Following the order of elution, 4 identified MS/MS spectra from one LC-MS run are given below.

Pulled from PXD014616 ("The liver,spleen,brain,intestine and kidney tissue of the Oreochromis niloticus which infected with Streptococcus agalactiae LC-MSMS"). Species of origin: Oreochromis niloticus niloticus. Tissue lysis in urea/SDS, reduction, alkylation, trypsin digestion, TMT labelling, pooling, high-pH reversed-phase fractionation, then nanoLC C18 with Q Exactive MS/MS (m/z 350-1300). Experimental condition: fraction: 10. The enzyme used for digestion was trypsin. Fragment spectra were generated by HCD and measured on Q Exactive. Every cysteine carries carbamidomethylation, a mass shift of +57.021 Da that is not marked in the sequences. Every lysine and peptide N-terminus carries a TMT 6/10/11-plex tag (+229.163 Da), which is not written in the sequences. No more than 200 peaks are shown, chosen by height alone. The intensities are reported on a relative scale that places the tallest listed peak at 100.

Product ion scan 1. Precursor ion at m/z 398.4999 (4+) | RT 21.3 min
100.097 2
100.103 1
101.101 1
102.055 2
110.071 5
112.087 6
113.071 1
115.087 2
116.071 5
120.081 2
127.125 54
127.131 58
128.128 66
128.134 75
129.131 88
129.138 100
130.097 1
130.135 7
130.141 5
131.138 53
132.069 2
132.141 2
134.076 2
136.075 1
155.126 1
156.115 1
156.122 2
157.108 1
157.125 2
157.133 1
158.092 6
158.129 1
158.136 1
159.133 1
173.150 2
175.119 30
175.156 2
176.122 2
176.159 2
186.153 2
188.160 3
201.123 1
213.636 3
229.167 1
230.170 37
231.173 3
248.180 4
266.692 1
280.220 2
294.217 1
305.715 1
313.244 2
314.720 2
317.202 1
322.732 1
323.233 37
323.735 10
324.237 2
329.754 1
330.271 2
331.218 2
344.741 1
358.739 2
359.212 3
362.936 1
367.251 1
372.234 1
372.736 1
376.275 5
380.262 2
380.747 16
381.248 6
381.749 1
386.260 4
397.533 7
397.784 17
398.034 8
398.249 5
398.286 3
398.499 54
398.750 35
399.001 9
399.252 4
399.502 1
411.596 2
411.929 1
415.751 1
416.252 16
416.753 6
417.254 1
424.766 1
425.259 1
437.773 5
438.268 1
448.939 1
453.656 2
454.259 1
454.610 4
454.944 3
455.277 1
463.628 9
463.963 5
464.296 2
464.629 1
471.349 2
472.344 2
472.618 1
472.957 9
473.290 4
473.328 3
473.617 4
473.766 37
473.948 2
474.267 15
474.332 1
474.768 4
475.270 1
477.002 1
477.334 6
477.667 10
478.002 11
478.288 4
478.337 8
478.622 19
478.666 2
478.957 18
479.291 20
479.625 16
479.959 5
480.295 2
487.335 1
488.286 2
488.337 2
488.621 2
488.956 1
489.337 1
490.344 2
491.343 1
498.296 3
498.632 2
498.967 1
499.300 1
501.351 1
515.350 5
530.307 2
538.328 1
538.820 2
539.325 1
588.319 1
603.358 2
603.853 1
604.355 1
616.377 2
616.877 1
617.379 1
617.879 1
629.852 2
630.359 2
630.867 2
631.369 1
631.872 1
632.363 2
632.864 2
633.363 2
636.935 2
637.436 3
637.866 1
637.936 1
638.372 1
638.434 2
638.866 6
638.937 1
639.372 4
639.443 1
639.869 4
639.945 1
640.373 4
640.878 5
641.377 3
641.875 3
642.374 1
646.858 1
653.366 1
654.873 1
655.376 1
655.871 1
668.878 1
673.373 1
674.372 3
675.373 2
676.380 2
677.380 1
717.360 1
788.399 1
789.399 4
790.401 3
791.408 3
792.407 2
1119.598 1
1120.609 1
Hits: {"EKDDLKR": "98%"}
Chemical formula: C61[13C]12H126N15[15N]3O20 | Intensity explained: 68% | Protein: Lymphocyte cytosolic protein 1 (L-plastin) (LCP1, A0A669DPK6) | Residues: 333-339 | Protein's organism: Oreochromis niloticus | Measured neutral mass: 1589.970 Da | Residues the ladder does not order: none
Annotated peaks: tag reporter at 129.138; tag reporter at 129.131; tag reporter at 128.134; tag reporter at 128.128; tag reporter at 127.131; parent++++ at 398.499; tag reporter at 127.125; tag reporter at 131.138; b4++ at 473.766; cleaved tag at 230.170; y3++ at 323.233; parent++++ 13C at 398.750; y1 at 175.119; b3++ at 416.252; y4++ at 380.747; b4++ 13C at 474.267; y3++ 13C at 323.735; parent++++ 13C2 at 399.001; b6+++ at 472.957; tag reporter at 130.135; y4++ 13C at 381.248; b3++ 13C at 416.753; immonium R-NH3 at 112.087; y1-NH3 at 158.092; tag reporter at 130.141; y2-NH3 at 515.350; b4++ 13C2 at 474.768; parent++++ 13C3 at 399.252; b6+++ 13C at 473.290; cleaved tag 13C at 231.173; b1 at 359.212; immonium E at 102.055; b2++ at 358.739; y6+++ at 411.596; y1 13C at 176.122; tag reporter 13C at 132.141; y3-NH3++ at 314.720; a1 at 331.218; b5++ at 530.307; y3++ 13C2 at 324.237; y4-NH3++ at 372.234; y6+++ 13C at 411.929; y2++ at 266.692; y4++ 13C2 at 381.749; b4++ 13C3 at 475.270; int KDD at 588.319; b3++ 13C2 at 417.254; y1-H2O at 157.108; y4-NH3++ 13C at 372.736

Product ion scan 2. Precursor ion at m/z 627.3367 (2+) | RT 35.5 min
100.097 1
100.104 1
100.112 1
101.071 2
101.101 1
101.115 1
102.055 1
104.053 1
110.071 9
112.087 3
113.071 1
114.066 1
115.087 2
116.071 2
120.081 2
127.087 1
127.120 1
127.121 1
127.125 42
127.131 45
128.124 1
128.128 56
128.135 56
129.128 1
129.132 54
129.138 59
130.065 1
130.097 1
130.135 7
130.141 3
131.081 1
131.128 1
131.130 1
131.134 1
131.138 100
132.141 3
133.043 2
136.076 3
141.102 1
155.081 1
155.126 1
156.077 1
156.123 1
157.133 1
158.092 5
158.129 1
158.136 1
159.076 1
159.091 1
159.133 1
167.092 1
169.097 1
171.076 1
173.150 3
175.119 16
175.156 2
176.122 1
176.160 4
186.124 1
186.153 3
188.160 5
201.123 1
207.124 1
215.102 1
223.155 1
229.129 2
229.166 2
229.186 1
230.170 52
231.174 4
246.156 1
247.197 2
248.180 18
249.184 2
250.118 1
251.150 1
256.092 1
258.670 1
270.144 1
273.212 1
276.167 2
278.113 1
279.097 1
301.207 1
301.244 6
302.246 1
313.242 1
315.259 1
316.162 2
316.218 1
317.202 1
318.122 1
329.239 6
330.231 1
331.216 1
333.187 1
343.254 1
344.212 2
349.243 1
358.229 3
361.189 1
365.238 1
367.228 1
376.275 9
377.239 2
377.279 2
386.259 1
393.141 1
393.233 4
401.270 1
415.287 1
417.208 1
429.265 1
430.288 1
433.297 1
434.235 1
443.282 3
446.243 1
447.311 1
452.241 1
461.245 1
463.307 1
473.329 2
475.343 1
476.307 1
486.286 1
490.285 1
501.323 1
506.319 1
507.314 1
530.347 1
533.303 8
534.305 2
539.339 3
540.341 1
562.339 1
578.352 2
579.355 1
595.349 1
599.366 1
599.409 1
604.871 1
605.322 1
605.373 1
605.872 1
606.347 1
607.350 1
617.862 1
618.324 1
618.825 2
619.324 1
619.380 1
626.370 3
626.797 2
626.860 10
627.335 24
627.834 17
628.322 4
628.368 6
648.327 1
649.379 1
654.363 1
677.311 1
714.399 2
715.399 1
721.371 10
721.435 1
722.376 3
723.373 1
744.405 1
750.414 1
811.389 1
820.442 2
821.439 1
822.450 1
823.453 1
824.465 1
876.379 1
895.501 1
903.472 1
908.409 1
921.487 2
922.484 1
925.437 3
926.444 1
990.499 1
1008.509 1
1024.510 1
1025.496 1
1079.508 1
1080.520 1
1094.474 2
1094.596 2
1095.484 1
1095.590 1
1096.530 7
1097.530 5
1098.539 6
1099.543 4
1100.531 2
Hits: {"VNYDVTSAR": "99%"}
Chemical formula: C51[13C]4H89N14[15N]O18 | Intensity explained: 74% | Protein: Rho-associated protein kinase 1 (ROCK1, I3JSJ1) | Residues: 1284-1292 | Protein's organism: Oreochromis niloticus | Measured neutral mass: 1252.659 Da | Residues the ladder does not order: none
Annotated peaks: tag reporter at 131.138; tag reporter at 129.138; tag reporter at 128.135; tag reporter at 128.128; tag reporter at 129.132; cleaved tag at 230.170; tag reporter at 127.131; tag reporter at 127.125; parent++ at 627.335; parent++ 13C at 627.834; y1 at 175.119; b4 at 721.371; y5 at 533.303; tag reporter at 130.135; b1 at 329.239; a1 at 301.244; y1-NH3 at 158.092; cleaved tag 13C at 231.174; tag reporter 13C at 132.141; y8 at 925.437; immonium Y at 136.076; immonium R-NH3 at 112.087; b4 13C at 722.376; b2 at 443.282; tag reporter at 130.141; a3 at 578.352; b5 at 820.442; y2-NH3 at 229.129; parent-NH3++ at 618.825; y3-NH3 at 316.162; y5 13C at 534.305; b6 at 921.487; int NYD at 393.141; y3 at 333.187; b3 at 606.347; y4 at 434.235; y8 13C at 926.444; y2 at 246.156; y6 at 648.327; y4-NH3 at 417.208; y1 13C at 176.122; b5 13C at 821.439; y7 at 811.389; y8-NH3 at 908.409; b6 13C at 922.484; tag reporter at 131.134; a1 13C at 302.246; b5 13C2 at 822.450; tag reporter at 129.128; tag reporter at 131.130; tag reporter at 128.124; parent-NH3++ 13C at 619.324; b5 13C3 at 823.453; tag reporter at 127.121; a3 13C at 579.355; a2 at 415.287; tag reporter at 127.120; b4 13C2 at 723.373; b6-H2O at 903.472; b3 13C at 607.350

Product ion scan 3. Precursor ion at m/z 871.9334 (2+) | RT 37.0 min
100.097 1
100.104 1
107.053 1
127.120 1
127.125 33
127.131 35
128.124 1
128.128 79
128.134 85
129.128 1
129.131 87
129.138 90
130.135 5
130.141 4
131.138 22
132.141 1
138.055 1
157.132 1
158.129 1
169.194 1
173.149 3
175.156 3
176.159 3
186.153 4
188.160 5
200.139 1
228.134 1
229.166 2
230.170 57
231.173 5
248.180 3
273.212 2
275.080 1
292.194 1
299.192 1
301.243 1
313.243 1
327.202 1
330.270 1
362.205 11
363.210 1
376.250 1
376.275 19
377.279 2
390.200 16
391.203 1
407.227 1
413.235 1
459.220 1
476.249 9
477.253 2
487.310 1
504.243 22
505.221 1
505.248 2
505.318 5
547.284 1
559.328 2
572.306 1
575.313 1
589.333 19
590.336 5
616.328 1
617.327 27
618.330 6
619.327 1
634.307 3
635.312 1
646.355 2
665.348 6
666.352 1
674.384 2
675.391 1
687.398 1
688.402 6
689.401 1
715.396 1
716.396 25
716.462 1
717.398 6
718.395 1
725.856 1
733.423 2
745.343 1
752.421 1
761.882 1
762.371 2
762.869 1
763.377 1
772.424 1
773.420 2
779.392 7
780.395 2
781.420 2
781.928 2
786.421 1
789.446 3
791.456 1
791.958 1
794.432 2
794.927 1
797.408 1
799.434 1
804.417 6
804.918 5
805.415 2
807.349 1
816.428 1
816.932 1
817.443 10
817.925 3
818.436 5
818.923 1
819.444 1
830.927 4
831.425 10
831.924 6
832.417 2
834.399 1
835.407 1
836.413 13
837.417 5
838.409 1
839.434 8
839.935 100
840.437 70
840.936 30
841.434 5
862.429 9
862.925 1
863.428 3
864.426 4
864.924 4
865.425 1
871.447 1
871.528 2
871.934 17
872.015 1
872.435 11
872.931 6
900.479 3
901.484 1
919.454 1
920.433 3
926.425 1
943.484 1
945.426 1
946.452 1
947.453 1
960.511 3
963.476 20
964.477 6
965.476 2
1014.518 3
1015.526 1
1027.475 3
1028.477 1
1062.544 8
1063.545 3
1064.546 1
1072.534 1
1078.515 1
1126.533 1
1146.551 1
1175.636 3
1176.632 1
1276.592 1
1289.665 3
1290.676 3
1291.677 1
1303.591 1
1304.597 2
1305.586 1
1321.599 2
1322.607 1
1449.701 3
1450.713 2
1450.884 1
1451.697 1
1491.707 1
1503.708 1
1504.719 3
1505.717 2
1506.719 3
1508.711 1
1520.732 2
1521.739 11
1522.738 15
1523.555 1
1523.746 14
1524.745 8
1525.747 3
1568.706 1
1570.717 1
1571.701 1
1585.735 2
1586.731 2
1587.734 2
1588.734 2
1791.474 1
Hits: {"CNLVTM[Oxidation]NCEK": "99%"}
Chemical formula: C65[13C]8H125N17[15N]2O23S3 | Intensity explained: 80% | Measured neutral mass: 1741.852 Da | Residues the ladder does not order: none
Annotated peaks: parent-CH4SO++ at 839.935; tag reporter at 129.138; tag reporter at 129.131; tag reporter at 128.134; tag reporter at 128.128; parent-CH4SO++ 13C at 840.437; cleaved tag at 230.170; tag reporter at 127.131; tag reporter at 127.125; parent-CH4SO++ 13C2 at 840.936; b3 at 617.327; b4 at 716.396; tag reporter at 131.138; b2 at 504.243; y6-CH4SO at 963.476; y1 at 376.275; a3 at 589.333; parent++ at 871.934; b1 at 390.200; a1 at 362.205; parent++ 13C at 872.435; b5 at 817.443; a2 at 476.249; y5-CH4SO at 862.429; y7-CH4SO at 1062.544; y4 at 779.392; parent++ 13C2 at 872.931; y3 at 665.348; y6-CH4SO 13C at 964.477; b4 13C at 717.398; a4 at 688.402; b3 13C at 618.330; tag reporter at 130.135; y2 at 505.318; parent-CH4SO++ 13C3 at 841.434; a3 13C at 590.336; cleaved tag 13C at 231.173; tag reporter at 130.141; b6-CH4SO at 900.479; y5-CH4SO 13C at 863.428; y9-CH4SO at 1289.665; a5 at 789.446; y7-CH4SO 13C at 1063.545; y6 at 1027.475; b7-CH4SO at 1014.518; y8-CH4SO at 1175.636; y9-CH4SO 13C at 1290.676; y4 13C at 780.395; y4-NH3 at 762.371; b2 13C at 505.248; y1 13C at 377.279; y6-CH4SO 13C2 at 965.476; a2 13C at 477.253; b9-CH4SO 13C at 1304.597; b1 13C at 391.203; y3 13C at 666.352; b9-CH4SO at 1303.591; b4 13C2 at 718.395; tag reporter at 129.128; y7 at 1126.533; a4 13C at 689.401; tag reporter at 128.124; b7-CH4SO 13C at 1015.526; y8-CH4SO 13C at 1176.632; y6 13C at 1028.477; y5 at 926.425; y9-CH4SO 13C2 at 1291.677; y4-NH3 13C at 763.377; int NLV at 327.202; tag reporter 13C at 132.141; b7 at 1078.515; b5-H2O at 799.434; a1 13C at 363.210; tag reporter at 127.120; y7-CH4SO 13C2 at 1064.546; b6-CH4SO 13C at 901.484; y2-H2O at 487.310

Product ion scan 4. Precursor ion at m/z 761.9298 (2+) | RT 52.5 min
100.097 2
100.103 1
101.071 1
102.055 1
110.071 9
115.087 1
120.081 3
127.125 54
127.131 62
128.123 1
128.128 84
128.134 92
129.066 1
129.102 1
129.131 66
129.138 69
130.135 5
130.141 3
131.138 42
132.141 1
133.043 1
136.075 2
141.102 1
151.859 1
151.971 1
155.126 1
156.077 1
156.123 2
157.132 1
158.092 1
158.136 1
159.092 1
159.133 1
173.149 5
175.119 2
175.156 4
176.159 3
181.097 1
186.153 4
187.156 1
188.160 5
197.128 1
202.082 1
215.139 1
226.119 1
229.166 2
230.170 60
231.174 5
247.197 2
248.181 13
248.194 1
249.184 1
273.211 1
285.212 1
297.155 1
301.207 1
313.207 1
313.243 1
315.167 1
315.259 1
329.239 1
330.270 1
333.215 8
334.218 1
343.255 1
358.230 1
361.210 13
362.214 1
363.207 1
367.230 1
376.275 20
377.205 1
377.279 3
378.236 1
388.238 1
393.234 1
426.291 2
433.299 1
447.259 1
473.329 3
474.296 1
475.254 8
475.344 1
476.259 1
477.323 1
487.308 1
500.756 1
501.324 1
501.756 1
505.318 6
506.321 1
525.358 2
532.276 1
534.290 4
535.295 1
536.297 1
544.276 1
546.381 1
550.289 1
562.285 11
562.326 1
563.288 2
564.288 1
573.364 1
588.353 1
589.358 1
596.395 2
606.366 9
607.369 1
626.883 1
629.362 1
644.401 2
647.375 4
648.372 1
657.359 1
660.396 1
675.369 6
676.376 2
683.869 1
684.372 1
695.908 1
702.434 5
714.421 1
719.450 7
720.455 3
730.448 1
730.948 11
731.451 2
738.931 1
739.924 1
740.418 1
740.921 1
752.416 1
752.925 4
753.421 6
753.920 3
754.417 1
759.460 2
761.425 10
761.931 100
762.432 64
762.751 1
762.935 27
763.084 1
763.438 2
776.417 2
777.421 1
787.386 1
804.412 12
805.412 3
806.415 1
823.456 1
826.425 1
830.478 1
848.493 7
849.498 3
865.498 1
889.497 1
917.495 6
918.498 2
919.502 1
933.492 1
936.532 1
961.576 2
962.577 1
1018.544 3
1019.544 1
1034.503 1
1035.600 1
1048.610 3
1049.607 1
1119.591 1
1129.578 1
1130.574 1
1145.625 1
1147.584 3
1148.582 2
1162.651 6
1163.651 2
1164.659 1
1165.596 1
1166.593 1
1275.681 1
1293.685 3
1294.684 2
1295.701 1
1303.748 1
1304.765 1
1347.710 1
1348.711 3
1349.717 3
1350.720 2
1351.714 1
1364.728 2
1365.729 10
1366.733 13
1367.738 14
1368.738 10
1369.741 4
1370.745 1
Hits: {"MNSIELTEK": "99%"}
Chemical formula: C60[13C]8H117N13[15N]2O21S | Intensity explained: 81% | Protein: Heme oxygenase (HMOX1, A0A669B1F9) | Residues: 191-199 | Protein's organism: Oreochromis niloticus | Measured neutral mass: 1521.845 Da | Residues the ladder does not order: none
Annotated peaks: parent++ at 761.931; tag reporter at 128.134; tag reporter at 128.128; tag reporter at 129.138; tag reporter at 129.131; parent++ 13C at 762.432; tag reporter at 127.131; cleaved tag at 230.170; tag reporter at 127.125; tag reporter at 131.138; parent++ 13C2 at 762.935; y1 at 376.275; b1 at 361.210; b5 at 804.412; b3 at 562.285; y3 at 606.366; a1 at 333.215; b2 at 475.254; y5 at 848.493; y4 at 719.450; y2 at 505.318; b4 at 675.369; y8 at 1162.651; b6 at 917.495; parent-NH3++ at 753.421; tag reporter at 130.135; cleaved tag 13C at 231.174; a3 at 534.290; parent-H2O++ at 752.925; a4 at 647.375; b7 at 1018.544; y7 at 1048.610; tag reporter at 130.141; parent-NH3++ 13C at 753.920; b8 at 1147.584; y1 13C at 377.279; y5 13C at 849.498; y4 13C at 720.455; b5 13C at 805.412; b6 13C at 918.498; y8 13C at 1163.651; b8 13C at 1148.582; parent++ 13C3 at 763.438; b4 13C at 676.376; y6 at 961.576; b3 13C at 563.288; a5 at 776.417; y3 13C at 607.369; y6 13C at 962.577; y7 13C at 1049.607; a2 at 447.259; b7 13C at 1019.544; a6 at 889.497; b1 13C at 362.214; b5 13C2 at 806.415; tag reporter 13C at 132.141; b2 13C at 476.259; a4 13C at 648.372; parent-NH3++ 13C2 at 754.417; int NS at 202.082; y2-H2O at 487.308; tag reporter at 128.123; y3-H2O at 588.353; a5 13C at 777.421; int NSI at 315.167; a3 13C at 535.295; y8 13C2 at 1164.659; b8-H2O 13C at 1130.574; int LT-H2O at 197.128; b3-H2O at 544.276; a8 at 1119.591; y8-NH3 at 1145.625; b8-H2O at 1129.578; y2 13C at 506.321; b6 13C2 at 919.502; immonium E at 102.055; b3 13C2 at 564.288; b5-NH3 at 787.386; a1 13C at 334.218; b4-H2O at 657.359; y5-H2O at 830.478; int LT at 215.139; int NSI-H2O at 297.155